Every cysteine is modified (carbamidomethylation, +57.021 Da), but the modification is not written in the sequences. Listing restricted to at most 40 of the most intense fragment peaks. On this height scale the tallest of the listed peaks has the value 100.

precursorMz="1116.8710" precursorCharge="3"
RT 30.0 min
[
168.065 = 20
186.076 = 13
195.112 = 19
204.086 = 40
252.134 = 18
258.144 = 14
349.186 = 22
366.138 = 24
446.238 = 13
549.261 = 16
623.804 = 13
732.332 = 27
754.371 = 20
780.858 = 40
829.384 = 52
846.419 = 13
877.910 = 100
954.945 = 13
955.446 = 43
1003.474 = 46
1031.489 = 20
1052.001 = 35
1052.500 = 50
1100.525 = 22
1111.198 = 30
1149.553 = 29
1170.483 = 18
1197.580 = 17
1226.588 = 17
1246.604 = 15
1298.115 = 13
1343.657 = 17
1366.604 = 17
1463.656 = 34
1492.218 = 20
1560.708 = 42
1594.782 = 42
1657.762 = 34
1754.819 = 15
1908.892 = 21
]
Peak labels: none
Proposed peptides: none found
Neutral mass: 3347.591 Da

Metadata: Digestion protease: trypsin. The peptide ions were fragmented by HCD.